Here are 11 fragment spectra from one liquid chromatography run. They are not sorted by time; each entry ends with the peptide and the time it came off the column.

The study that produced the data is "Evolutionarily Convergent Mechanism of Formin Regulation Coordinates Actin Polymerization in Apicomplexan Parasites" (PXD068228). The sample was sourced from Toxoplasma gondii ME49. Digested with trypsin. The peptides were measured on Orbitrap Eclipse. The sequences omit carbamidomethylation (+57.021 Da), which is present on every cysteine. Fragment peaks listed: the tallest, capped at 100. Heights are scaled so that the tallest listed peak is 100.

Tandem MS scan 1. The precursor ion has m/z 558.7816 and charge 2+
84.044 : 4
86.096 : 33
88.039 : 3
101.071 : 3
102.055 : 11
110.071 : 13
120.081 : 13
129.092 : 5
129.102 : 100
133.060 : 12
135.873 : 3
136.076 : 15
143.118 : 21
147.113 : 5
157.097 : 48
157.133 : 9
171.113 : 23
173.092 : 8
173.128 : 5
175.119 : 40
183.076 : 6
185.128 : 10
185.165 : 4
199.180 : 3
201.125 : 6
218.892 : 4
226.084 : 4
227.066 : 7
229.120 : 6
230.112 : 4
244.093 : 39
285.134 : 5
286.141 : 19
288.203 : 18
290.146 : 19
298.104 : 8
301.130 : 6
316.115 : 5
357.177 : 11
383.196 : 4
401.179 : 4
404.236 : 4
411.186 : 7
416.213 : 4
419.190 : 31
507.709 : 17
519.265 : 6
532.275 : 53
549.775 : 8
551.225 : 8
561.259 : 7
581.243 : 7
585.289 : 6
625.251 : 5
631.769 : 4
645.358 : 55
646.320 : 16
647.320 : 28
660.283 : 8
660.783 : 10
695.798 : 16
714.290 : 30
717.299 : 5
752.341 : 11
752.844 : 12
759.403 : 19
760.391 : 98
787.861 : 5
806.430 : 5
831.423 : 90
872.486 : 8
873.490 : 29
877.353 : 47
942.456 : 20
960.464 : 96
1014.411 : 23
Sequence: GVEADLLEDR (prob. 0.99)
Annotation: 129.10 a2, 760.39 y6, 960.46 y8, 831.42 y7, 645.36 y5, 532.28 y4, 157.10 b2, 175.12 y1, 86.10 immonium L/I, 419.19 y3, 942.46 b9, 286.14 b3, 290.15 y2, 357.18 b4, 102.06 immonium E, 549.78 p-H2O++, 298.10 int. EAD-H2O, 585.29 b6, 201.13 int. VE-CO, 229.12 int. VE, 316.12 int. EAD, 84.04 immonium E-H2O, 401.18 y3-H2O, 416.21 y7++, 88.04 immonium D
RT: 53.9 min

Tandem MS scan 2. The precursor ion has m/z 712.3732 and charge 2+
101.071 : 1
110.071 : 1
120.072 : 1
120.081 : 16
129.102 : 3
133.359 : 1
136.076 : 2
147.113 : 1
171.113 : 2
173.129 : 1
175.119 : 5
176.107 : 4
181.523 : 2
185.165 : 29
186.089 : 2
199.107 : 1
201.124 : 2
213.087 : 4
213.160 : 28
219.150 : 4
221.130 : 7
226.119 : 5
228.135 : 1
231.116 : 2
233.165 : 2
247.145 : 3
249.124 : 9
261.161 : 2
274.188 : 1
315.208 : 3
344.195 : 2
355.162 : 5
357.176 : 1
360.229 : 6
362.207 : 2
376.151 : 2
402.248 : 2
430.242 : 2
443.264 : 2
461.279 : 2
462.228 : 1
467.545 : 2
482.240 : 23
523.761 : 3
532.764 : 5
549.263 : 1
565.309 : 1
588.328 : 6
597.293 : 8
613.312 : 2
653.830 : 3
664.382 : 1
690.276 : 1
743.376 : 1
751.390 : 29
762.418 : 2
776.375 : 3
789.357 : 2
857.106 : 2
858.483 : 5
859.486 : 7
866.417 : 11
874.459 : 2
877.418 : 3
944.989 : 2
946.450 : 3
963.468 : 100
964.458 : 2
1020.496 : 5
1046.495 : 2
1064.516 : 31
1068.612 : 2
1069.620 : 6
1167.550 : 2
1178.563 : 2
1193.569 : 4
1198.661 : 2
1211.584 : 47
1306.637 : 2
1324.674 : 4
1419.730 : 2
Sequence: VLFTPDYWQVR (prob. 0.99)
Annotation: 963.47 y7, 1211.58 y9, 1064.52 y8, 751.39 y5, 185.17 a2, 213.16 b2, 482.24 y7++, 120.08 immonium F, 866.42 y6, 249.12 int. FT, 597.29 y9-H2O++, 221.13 int. FT-CO, 360.23 b3, 588.33 y4, 175.12 y1, 532.76 y8++, 1193.57 y9-H2O, 1324.67 y10, 213.09 int. PD, 946.45 y7-NH3, 523.76 y8-H2O++, 653.83 y10-H2O++, 261.16 int. LF, 233.17 int. LF-CO, 461.28 b4, 402.25 y3, 362.21 int. LFT, 136.08 immonium Y, 443.26 b4-H2O, 376.15 int. PDY, 231.12 int. FT-H2O, 344.20 int. LFT-H2O, 171.11 int. TP-CO, 789.36 int. PDYWQV, 274.19 y2, 228.14 int. QV, 199.11 int. TP, 101.07 immonium Q
Probable second peptide in the scan: VFLENIIKDSVTYTEHAR (3+, m/z 712.37): 247.15 b2, 776.38 y6, 877.42 y7, 1306.64 y11, 1419.73 y12
RT: 86.1 min

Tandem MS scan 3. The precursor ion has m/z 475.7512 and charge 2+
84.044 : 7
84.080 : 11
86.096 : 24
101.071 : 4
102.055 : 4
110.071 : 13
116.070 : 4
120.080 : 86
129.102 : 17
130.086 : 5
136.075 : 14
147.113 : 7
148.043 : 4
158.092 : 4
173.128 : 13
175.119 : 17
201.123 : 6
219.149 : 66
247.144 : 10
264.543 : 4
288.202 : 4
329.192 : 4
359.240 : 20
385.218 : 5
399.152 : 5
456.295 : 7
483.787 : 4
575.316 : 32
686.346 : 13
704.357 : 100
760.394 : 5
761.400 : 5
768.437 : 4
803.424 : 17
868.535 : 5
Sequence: FVETDALR (prob. 0.99)
Annotation: 704.36 y6, 120.08 immonium F, 219.15 a2, 575.32 y5, 86.10 immonium L/I, 359.24 y3, 175.12 y1, 803.42 y7, 686.35 y6-H2O, 247.14 b2, 84.04 immonium E-H2O, 102.06 immonium E, 158.09 y1-NH3, 288.20 y2
RT: 37.1 min

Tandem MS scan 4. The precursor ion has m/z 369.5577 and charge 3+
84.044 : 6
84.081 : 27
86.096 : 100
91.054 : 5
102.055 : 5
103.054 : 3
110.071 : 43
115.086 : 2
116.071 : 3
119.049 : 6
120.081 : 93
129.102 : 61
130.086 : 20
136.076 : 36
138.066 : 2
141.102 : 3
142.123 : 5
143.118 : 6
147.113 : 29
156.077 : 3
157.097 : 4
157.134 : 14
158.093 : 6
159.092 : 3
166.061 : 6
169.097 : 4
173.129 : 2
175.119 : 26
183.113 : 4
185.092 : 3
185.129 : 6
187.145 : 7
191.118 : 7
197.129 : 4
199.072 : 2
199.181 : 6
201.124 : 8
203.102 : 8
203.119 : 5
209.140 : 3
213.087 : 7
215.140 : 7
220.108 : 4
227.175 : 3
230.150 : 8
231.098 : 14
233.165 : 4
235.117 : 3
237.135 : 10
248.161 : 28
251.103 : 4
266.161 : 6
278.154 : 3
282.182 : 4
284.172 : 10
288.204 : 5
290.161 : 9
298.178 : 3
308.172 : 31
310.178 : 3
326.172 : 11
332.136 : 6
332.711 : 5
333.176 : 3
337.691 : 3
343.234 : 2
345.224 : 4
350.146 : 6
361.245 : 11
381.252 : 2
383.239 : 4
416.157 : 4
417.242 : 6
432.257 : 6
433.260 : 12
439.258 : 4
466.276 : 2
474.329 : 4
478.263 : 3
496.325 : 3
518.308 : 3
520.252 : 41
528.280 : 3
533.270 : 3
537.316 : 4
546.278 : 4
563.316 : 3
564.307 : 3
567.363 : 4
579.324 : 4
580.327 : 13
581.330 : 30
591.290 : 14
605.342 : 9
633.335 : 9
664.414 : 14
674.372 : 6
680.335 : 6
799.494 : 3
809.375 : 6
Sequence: AVHPDILITK (prob. 0.99)
Annotation: 86.10 immonium L/I, 129.10 y1-H2O, 110.07 immonium H, 520.25 b5, 308.17 b3, 147.11 y1, 248.16 y2, 84.08 immonium K-NH3, 130.09 y1-NH3, 361.25 y3, 326.17 int. PDI, 633.34 b6, 290.16 b3-H2O, 605.34 a6, 230.15 y2-H2O, 350.15 int. HPD, 143.12 a2, 203.12 b4++, 474.33 y4, 439.26 int. PDIL, 799.49 y7, 116.07 y2-NH3++, 343.23 y3-H2O
RT: 39.1 min

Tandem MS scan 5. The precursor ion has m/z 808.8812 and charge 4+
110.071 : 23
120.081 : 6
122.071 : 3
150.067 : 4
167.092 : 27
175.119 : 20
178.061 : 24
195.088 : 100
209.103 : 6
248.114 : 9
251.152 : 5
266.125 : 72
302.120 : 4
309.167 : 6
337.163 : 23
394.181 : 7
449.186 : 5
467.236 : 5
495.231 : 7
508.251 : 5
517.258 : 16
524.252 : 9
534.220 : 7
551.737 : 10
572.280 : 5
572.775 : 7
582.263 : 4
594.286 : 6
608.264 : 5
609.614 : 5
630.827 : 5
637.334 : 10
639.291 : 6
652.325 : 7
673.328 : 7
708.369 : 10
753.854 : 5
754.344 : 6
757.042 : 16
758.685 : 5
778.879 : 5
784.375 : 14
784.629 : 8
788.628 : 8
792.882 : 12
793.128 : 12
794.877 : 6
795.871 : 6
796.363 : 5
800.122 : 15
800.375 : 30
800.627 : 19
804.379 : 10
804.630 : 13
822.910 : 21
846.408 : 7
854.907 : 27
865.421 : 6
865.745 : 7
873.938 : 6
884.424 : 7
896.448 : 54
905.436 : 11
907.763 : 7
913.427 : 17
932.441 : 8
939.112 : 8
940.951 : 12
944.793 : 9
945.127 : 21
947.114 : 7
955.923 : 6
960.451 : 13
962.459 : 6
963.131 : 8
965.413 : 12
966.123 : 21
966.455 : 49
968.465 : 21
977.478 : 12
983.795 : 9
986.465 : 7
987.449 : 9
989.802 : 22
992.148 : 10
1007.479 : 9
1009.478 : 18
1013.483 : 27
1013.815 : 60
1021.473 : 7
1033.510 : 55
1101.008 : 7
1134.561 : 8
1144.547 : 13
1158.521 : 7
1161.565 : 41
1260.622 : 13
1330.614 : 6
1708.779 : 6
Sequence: GHAAGTSGGPGDHLHATPGM(+15.99)FVQHSTAIFSDR (prob. 0.99)
Annotation: 195.09 b2, 266.13 b3, 1013.82 y30+++ 13C, 1033.51 y9, 896.45 y8, 966.46 y28+++ 13C, 1161.57 y10, 167.09 a2, 854.91 y15++, 1013.48 y30+++, 110.07 immonium H, 337.16 b4, 989.80 y29+++, 966.12 y28+++, 822.91 y15-CH4SO++, 175.12 y1, 1009.48 y18++, 913.43 y26+++, 517.26 y9++, 1260.62 y11, 804.63 p-NH3++++, 1144.55 y10-NH3, 793.13 p-CH4SO++++ 13C, 792.88 p-CH4SO++++, 977.48 y18-CH4SO++, 940.95 y17++, 965.41 b12, 905.44 y16++, 804.38 p-H2O++++, 637.33 y5, 551.74 b13++, 708.37 y6, 248.11 b6++, 524.25 y4, 1134.56 y20++, 932.44 y17-NH3++, 846.41 y23+++, 947.11 y27+++, 495.23 b6, 884.42 y25+++, 673.33 y18+++, 572.78 y10-NH3++, 394.18 b5, 120.08 immonium F, 639.29 b8, 309.17 a4, 209.10 int. HA, 865.42 y24+++, 251.15 int. HL, 753.85 b17-H2O++, 467.24 a6, 630.83 y11++, 449.19 int. PGM(+15.99)F, 572.28 y10-H2O++, 508.25 y9-H2O++, 582.26 b7
RT: 56.5 min

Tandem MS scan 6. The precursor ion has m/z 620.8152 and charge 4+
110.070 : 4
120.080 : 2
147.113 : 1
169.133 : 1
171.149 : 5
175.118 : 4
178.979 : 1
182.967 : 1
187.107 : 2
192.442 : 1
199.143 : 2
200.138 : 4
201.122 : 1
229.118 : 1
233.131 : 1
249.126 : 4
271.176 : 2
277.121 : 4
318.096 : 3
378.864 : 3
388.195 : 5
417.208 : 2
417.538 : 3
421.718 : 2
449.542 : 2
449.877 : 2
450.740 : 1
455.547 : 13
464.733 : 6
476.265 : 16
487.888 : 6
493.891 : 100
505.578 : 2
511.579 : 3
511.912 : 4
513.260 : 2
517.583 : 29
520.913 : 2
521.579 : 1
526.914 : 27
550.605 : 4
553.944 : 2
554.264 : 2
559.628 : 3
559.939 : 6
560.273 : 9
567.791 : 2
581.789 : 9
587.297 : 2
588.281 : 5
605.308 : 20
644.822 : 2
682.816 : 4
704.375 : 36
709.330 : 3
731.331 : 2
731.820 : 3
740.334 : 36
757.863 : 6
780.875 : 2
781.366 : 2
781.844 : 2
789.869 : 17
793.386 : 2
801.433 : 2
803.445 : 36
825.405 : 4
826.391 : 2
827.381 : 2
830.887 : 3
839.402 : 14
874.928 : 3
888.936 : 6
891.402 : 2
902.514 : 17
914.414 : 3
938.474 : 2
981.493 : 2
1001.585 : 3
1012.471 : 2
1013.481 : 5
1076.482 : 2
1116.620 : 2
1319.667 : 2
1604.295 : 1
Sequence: NRRPTSESPHSDDVVVVEGMLR (prob. 0.99)
Annotation: 493.89 b13+++, 704.38 y6, 740.33 b13++, 803.45 y7, 526.91 b14+++, 605.31 y5, 789.87 b14++, 902.51 y8, 476.27 y4, 839.40 b15++, 455.55 b12+++, 581.79 b10++, 560.27 b15+++ 13C, 888.94 b16++, 464.73 b8++, 559.94 b15+++, 171.15 int. VV-CO, 388.20 b10+++, 588.28 y5-NH3, 110.07 immonium H, 175.12 y1, 682.82 b12++, 1001.59 y9, 731.82 b13-NH3++, 318.10 int. SDD, 830.89 b15-NH3++, 417.21 b11+++, 199.14 int. VV, 1116.62 y10, 731.33 b13-H2O++, 587.30 y5-H2O, 513.26 b9++, 938.47 b17++, 271.18 y2-NH3, 229.12 int. VE, 201.12 int. VE-CO
RT: 51.5 min

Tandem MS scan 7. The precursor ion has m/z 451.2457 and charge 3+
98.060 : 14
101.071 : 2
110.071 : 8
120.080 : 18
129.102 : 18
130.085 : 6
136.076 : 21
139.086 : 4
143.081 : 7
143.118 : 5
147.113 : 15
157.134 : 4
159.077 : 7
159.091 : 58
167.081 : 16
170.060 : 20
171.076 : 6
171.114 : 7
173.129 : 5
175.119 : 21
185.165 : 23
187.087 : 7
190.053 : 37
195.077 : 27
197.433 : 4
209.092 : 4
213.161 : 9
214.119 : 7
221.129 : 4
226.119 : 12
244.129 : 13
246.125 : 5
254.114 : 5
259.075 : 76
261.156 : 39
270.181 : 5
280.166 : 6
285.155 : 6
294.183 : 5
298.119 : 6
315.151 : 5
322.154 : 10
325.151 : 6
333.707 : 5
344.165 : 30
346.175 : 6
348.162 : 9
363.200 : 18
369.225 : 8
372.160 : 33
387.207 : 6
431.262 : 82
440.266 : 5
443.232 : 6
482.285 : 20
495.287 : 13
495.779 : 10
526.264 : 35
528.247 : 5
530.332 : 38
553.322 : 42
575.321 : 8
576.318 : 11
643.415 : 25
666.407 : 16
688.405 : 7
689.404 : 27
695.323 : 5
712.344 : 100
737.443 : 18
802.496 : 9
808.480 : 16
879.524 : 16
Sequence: ASWQAAALAGHLR (prob. 0.99)
Annotation: 159.09 immonium W, 553.32 y5, 175.12 y1, 482.29 y4, 737.44 y7, 808.48 y8, 879.52 y9, 666.41 y6, 495.78 y10-NH3++, 110.07 immonium H, 369.23 y7++, 159.08 b2, 214.12 int. AAA, 333.71 y6++, 440.27 y9++, 101.07 immonium Q
RT: 55.1 min

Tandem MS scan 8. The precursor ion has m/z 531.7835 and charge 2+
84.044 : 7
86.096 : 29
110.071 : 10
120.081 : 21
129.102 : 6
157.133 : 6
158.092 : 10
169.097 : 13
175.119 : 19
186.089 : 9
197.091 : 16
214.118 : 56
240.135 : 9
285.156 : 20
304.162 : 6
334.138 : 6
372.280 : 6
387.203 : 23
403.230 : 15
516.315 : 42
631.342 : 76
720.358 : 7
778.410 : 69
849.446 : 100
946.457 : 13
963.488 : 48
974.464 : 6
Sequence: VNAFDLVER (prob. 0.99)
Annotation: 849.45 y7, 631.34 y5, 778.41 y6, 214.12 b2, 963.49 y8, 516.32 y4, 86.10 immonium L/I, 120.08 immonium F, 285.16 b3, 175.12 y1, 197.09 b2-NH3, 403.23 y3, 946.46 y8-NH3, 158.09 y1-NH3, 186.09 int. NA, 84.04 immonium E-H2O, 334.14 int. AFD, 304.16 y2
RT: 65.8 min

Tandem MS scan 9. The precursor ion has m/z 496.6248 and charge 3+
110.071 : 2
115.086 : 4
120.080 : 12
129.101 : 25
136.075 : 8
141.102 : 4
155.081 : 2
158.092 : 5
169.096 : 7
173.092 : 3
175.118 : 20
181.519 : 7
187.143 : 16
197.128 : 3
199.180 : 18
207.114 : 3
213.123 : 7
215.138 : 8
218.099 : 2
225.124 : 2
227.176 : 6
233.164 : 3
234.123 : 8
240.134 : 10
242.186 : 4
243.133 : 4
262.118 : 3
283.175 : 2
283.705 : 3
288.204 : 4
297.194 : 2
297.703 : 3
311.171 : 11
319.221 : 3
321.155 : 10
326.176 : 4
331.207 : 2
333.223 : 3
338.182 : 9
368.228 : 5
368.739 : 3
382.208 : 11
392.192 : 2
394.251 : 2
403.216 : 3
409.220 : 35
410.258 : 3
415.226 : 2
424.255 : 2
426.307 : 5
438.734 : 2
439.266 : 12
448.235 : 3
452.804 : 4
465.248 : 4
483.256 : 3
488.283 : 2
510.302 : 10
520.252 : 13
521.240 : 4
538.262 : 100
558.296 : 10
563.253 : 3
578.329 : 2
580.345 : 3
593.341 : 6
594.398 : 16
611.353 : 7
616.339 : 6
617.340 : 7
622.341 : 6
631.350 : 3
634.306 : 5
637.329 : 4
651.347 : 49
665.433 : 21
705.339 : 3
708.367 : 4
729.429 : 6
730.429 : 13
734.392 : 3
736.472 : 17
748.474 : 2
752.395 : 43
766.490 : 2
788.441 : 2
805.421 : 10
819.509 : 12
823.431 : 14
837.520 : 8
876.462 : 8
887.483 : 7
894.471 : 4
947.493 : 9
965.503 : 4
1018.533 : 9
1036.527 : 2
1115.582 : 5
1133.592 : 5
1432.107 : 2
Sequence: LLKPAAAATLEAYR (prob. 0.99)
Annotation: 538.26 y4, 651.35 y5, 752.40 y6, 409.22 y3, 665.43 b7, 175.12 y1, 199.18 a2, 736.47 b8, 187.14 int. TL-CO, 594.40 b6, 823.43 y7, 520.25 y4-H2O, 819.51 b9-H2O, 311.17 int. PAAA, 382.21 int. PAAAA, 805.42 y7-H2O, 240.13 int. PAA, 558.30 y11-H2O++, 321.16 y2-NH3, 947.49 y9-H2O, 1018.53 y10-H2O, 338.18 y2, 136.08 immonium Y, 215.14 int. TL, 837.52 b9, 876.46 y8-H2O, 169.10 int. PA, 227.18 b2, 622.34 y12-H2O++, 368.23 int. KPAA, 1115.58 y11-H2O, 1133.59 y11, 158.09 y1-NH3, 141.10 int. PA-CO, 243.13 int. LE, 965.50 y9, 326.18 y5++, 521.24 y4-NH3, 242.19 int. LK, 894.47 y8, 734.39 y6-H2O, 410.26 b9-H2O++, 403.22 y7-H2O++, 197.13 int. TL-H2O, 333.22 b7++, 483.26 y9++, 173.09 int. AT, 297.70 b6++, 631.35 y12++, 368.74 b8++, 438.73 y8-H2O++, 225.12 int. LE-H2O, 155.08 int. AT-H2O, 392.19 y3-NH3, 297.19 int. KPA
RT: 53.9 min

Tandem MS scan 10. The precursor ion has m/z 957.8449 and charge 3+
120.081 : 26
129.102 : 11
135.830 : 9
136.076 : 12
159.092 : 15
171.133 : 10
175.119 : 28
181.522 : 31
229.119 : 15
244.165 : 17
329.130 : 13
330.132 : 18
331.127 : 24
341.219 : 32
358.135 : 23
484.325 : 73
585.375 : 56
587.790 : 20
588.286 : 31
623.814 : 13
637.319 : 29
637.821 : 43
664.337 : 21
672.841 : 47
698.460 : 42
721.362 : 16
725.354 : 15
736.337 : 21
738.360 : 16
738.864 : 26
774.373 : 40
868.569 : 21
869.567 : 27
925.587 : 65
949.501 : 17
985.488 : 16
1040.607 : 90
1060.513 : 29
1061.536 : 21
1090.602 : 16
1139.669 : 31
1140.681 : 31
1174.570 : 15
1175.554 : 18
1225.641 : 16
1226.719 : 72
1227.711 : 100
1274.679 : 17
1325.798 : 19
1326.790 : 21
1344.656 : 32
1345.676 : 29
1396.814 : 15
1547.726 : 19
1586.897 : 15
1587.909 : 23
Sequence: DGGQIQHPGAVNVAMAVSVDGGLLTPVLR (prob. 0.99)
Annotation: 1227.71 y12 13C, 1040.61 y10, 484.33 y4, 1226.72 y12, 925.59 y9, 585.38 y5, 672.84 b14++, 637.82 b13++ 13C, 698.46 y6, 341.22 y6-NH3++, 1344.66 b14, 1140.68 y11 13C, 1139.67 y11, 637.32 b13++, 1060.51 b11, 175.12 y1, 738.86 b15++ 13C, 358.14 b4, 868.57 y8, 1326.79 y13 13C, 736.34 b7, 587.79 b12++, 1325.80 y13, 738.36 b15++, 1396.81 y14, 1174.57 b12
RT: 104.6 min

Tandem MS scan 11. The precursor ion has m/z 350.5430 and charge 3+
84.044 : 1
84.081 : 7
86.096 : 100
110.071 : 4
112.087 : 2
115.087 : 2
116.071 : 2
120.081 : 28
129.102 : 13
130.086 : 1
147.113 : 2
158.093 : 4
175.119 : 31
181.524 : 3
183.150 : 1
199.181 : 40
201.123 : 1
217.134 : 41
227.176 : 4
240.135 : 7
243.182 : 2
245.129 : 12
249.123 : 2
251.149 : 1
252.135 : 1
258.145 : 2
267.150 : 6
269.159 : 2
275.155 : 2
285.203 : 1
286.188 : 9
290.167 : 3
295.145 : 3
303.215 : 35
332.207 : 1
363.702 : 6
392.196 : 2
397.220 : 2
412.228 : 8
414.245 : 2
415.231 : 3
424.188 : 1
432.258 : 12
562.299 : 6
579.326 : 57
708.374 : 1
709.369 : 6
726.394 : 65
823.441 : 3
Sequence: LLPFFEKR (prob. 0.99)
Annotation: 86.10 immonium L/I, 726.39 y5, 579.33 y4, 217.13 int. PF-CO, 199.18 a2, 303.22 y2, 175.12 y1, 120.08 immonium F, 432.26 y3, 245.13 int. PF, 286.19 y2-NH3, 412.23 y6++, 240.14 int. EK-H2O, 84.08 immonium K-NH3, 267.15 int. FF-CO, 709.37 y5-NH3, 363.70 y5++, 562.30 y4-NH3, 158.09 y1-NH3, 227.18 b2, 290.17 y4++, 295.15 int. FF, 415.23 y3-NH3, 823.44 y6, 112.09 immonium R-NH3, 258.15 int. EK, 392.20 int. PFF, 275.16 y6+++, 414.25 y3-H2O, 424.19 int. FFE, 84.04 immonium E-H2O, 285.20 y2-H2O
RT: 61.0 min